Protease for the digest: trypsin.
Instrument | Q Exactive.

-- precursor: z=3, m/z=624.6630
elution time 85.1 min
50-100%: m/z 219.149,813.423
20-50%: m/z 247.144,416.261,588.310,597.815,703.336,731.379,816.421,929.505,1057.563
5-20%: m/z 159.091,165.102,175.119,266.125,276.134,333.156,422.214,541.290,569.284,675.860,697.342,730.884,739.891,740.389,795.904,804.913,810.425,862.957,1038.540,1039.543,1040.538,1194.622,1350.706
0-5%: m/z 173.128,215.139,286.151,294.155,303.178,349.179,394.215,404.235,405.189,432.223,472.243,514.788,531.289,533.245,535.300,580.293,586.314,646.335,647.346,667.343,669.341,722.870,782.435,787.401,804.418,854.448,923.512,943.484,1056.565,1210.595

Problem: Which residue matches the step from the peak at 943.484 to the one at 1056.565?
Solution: The peaks are 113.081 apart, matching leucine or isoleucine (L/I) with residue mass 113.084.

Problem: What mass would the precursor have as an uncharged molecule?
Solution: Evaluating 3 × (m/z − 1.00728) gives 1870.967 Da.

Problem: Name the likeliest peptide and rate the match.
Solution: FVFQGVHQILDGDLQR
How sure: almost certain

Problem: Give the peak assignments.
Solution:
175.119: y1
219.149: a2
247.144: b2
266.125: int(HQ)
276.134: int(FQ)
286.151: y2-NH3
294.155: int(GVH)
303.178: y2
333.156: int(FQG)
394.215: b3
416.261: y3
422.214: int(QGVH)
432.223: int(VFQG)
472.243: b8(2+)
531.289: y4
588.310: y5
597.815: y10(2+)
647.346: y11(2+)
667.343: y12-NH3(2+)
675.860: y12(2+)
703.336: y6
730.884: y13-H2O(2+)
731.379: y13-NH3(2+)
739.891: y13(2+)
740.389: y13(2+) M+1
804.418: y14-H2O(2+)
804.913: y14-NH3(2+)
813.423: y14(2+)
816.421: y7
854.448: y15-NH3(2+)
862.957: y15(2+)
929.505: y8
943.484: b8
1039.543: b9-NH3
1040.538: y9-NH3
1056.565: b9
1057.563: y9
1194.622: y10
1350.706: y12